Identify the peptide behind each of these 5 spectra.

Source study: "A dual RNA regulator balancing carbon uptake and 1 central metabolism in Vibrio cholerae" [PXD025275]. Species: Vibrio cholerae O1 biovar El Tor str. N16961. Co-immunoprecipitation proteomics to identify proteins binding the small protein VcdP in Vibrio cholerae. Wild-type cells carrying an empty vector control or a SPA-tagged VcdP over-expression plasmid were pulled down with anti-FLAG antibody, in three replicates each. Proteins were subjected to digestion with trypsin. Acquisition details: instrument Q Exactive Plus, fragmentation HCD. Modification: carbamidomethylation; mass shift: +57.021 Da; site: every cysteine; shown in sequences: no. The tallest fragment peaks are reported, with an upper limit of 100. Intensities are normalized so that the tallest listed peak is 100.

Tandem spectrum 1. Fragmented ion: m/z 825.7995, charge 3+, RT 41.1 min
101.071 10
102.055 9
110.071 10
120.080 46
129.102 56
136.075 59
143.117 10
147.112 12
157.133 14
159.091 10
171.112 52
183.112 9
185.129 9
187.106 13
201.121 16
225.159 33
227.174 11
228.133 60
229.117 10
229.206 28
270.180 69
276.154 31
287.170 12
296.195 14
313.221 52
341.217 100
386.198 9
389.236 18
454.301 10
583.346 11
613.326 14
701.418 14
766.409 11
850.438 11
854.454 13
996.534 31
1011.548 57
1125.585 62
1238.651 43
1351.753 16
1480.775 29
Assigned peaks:
101.071 → Q immonium
102.055 → E immonium
110.071 → H immonium
129.102 → y1-H2O
143.117 → a2
147.112 → y1
157.133 → int AI-CO
171.112 → b2
185.129 → int AI
227.174 → int LI
228.133 → int GVA
270.180 → b3
276.154 → y2
313.221 → a4
341.217 → b4
389.236 → y3
454.301 → b5
701.418 → y6
854.454 → y16^2+
996.534 → y9
1011.548 → y20^2+
1125.585 → y10
1238.651 → y11
1351.753 → y12
1480.775 → y13
Possible sequences:
* IGVAIGSGIGGLELIETGHQALIEK (99%)
Mods: none
Taxon: Vibrio cholerae
Stretches of unproven order: I1-G2, G6-I9, G10-L12, T17-H19, Q20-L22

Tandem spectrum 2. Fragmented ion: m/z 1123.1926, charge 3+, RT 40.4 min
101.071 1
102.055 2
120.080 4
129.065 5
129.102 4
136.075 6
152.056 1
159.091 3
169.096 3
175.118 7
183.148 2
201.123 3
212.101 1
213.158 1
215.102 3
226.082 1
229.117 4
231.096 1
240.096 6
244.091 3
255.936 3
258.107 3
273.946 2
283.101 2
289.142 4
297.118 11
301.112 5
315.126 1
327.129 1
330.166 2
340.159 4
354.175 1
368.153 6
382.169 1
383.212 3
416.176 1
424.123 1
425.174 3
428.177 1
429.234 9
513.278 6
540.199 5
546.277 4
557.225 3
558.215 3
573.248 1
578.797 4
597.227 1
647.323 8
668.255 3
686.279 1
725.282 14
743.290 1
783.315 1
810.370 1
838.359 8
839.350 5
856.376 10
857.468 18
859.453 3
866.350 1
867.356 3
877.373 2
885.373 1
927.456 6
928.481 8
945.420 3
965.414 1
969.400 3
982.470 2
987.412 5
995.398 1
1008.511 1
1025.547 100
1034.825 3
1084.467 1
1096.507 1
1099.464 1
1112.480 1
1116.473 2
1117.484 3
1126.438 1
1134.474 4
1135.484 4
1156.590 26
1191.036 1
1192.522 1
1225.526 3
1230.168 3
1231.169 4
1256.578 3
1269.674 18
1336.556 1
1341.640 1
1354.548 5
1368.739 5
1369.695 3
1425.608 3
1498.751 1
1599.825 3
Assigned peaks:
101.071 → Q immonium
102.055 → a1
120.080 → F immonium
129.065 → int GA
136.075 → Y immonium
169.096 → int PA
175.118 → y1
201.123 → int EV-CO
213.158 → int VL
229.117 → int EV
231.096 → int ET
240.096 → b2-H2O
244.091 → int DQ
258.107 → b2
297.118 → b3-H2O
301.112 → int GDQ
315.126 → b3
330.166 → int TEV
368.153 → b4-H2O
383.212 → y3
416.176 → int ATNE
425.174 → b5-H2O
429.234 → y7^2+
513.278 → y9^2+
540.199 → b6-H2O
546.277 → y4
558.215 → b6
578.797 → y10^2+
647.323 → y5
668.255 → b7-H2O
686.279 → b7
725.282 → b8-H2O
743.290 → b8
838.359 → b9-H2O
839.350 → b9-NH3
856.376 → b9
857.468 → y7
969.400 → b10-H2O
987.412 → b10
1008.511 → y9-NH3
1025.547 → y9
1116.473 → b11-H2O
1134.474 → b11
1135.484 → b11 isotope
1156.590 → y10
1256.578 → y22^2+
1269.674 → y11
1336.556 → b13-H2O
1341.640 → y24^2+
1354.548 → b13
1368.739 → y12
1425.608 → b14
Possible sequences:
* EQGAGDQGIMFGYATNETEVLMPAPITYAHR (99%)
Mods: none
Taxon: Vibrio cholerae
Stretches of unproven order: E1-Q2, A4-D6, G12-Y13, T15-E19, P23-A24, P25-I26, A29-H30

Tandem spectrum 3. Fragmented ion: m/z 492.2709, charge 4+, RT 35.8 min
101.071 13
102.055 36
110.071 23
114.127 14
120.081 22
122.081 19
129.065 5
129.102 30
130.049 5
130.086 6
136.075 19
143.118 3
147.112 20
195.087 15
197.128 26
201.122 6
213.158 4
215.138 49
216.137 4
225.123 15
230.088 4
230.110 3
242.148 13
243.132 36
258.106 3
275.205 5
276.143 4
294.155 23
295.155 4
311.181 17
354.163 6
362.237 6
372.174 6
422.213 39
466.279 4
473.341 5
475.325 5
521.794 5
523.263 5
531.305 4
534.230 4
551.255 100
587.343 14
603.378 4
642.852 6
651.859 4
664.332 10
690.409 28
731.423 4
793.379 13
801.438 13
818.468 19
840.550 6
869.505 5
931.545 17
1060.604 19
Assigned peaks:
101.071 → Q immonium
102.055 → E immonium
110.071 → H immonium
129.102 → y1-H2O
130.086 → y1-NH3
147.112 → y1
195.087 → b2
201.122 → int LS
215.138 → int EL-CO
225.123 → int EL-H2O
242.148 → int LQ
243.132 → int EL
258.106 → int QE
275.205 → y2
276.143 → b3-H2O
294.155 → b3
354.163 → int ELE-H2O
362.237 → y3
372.174 → int ELE
422.213 → b4
466.279 → y8^2+
475.325 → y4
521.794 → y9-H2O^2+
523.263 → a5
534.230 → b5-NH3
551.255 → b5
587.343 → y10^2+
603.378 → y5
642.852 → y11-H2O^2+
651.859 → y11^2+
664.332 → b6
690.409 → y6
793.379 → b7
801.438 → y7-NH3
818.468 → y7
931.545 → y8
1060.604 → y9
Possible sequences:
* HGVQELEIELQSQLSKK (99%)
Mods: none
Taxon: Homo sapiens
Stretches of unproven order: H1-G2

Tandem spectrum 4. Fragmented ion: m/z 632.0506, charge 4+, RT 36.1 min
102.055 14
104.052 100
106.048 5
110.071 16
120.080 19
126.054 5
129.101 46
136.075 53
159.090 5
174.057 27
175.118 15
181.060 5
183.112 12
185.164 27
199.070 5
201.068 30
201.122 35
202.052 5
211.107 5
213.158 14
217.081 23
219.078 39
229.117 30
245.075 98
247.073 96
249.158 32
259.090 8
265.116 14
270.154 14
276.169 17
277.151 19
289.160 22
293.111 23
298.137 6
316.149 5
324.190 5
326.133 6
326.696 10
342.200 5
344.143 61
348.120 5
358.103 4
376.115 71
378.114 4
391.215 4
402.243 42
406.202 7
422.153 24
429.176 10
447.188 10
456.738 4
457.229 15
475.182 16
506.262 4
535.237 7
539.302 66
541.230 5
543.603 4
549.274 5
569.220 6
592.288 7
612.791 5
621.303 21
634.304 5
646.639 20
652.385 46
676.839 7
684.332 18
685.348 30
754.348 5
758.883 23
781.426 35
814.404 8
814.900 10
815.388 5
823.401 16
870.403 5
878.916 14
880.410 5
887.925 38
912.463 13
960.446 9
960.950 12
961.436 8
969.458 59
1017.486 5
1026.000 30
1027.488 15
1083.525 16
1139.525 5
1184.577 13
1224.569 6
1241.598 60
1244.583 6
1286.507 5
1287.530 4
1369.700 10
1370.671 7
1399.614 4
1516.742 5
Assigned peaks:
102.055 → E immonium
104.052 → M immonium
110.071 → H immonium
120.080 → F immonium
136.075 → Y immonium
175.118 → y1
185.164 → int VI-CO
201.122 → int EV-CO
211.107 → int EV-H2O
213.158 → int VI
217.081 → int DE-CO
219.078 → a2
229.117 → int EV
245.075 → int DE
247.073 → b2
249.158 → int IY-CO
259.090 → int EE
265.116 → int YE-CO
270.154 → y4^2+
276.169 → int FK
277.151 → int IY
289.160 → y2
293.111 → int YE
324.190 → int EVI-H2O
326.133 → int DEV-H2O
326.696 → y5^2+
342.200 → int EVI
344.143 → int DEV
348.120 → a3
358.103 → b3-H2O
376.115 → b3
391.215 → y6^2+
402.243 → y3
422.153 → int YEE
447.188 → a4
456.738 → y7^2+
457.229 → int DEVI
475.182 → b4
506.262 → y13^3+
535.237 → int IYEE
539.302 → y4
549.274 → y14^3+
569.220 → int YEEF
592.288 → y15^3+
612.791 → y11-NH3^2+
621.303 → y11^2+
646.639 → y16^3+
652.385 → y5
676.839 → y12-NH3^2+
684.332 → y17^3+
685.348 → y12^2+
758.883 → y13^2+
781.426 → y6
814.404 → y14-H2O^2+
814.900 → y14-H2O^2+ isotope
823.401 → y14^2+
878.916 → y15-H2O^2+
887.925 → y15^2+
912.463 → y7
960.446 → y16-H2O^2+
960.950 → y16-NH3^2+
969.458 → y16^2+
1017.486 → y17-NH3^2+
1026.000 → y17^2+
1083.525 → y9
1184.577 → y10
1224.569 → y11-NH3
1241.598 → y11
1369.700 → y12
Possible sequences:
* MDEVIYEEFKGTGNMELHLNR (99%)
Mods: none
Taxon: Vibrio cholerae
Stretches of unproven order: M1-D2, G13-N14

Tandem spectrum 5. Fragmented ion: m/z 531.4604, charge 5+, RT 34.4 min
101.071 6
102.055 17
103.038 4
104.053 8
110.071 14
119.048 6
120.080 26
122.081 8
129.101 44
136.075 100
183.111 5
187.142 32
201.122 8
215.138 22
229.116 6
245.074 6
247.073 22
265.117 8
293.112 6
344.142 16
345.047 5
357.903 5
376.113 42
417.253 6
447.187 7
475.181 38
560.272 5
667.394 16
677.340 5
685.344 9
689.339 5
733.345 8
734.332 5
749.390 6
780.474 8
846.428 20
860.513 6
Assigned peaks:
102.055 → E immonium
104.053 → M immonium
110.071 → H immonium
120.080 → F immonium
129.101 → y1-H2O
136.075 → Y immonium
201.122 → int EV-CO
229.116 → int EV
245.074 → int DE
247.073 → b2
265.117 → int YE-CO
293.112 → int YE
344.142 → int DEV
376.113 → b3
417.253 → y3
447.187 → a4
475.181 → b4
667.394 → y5
685.344 → y12^2+
689.339 → y17^3+
749.390 → y13^2+
780.474 → y6
Possible sequences:
* MDEVIYEEFKGTGNMELHLNRK (90%)
Mods: none
Taxon: Vibrio cholerae
Stretches of unproven order: M1-D2, Y6-F9, G11-E16, H18-L19, N20-K22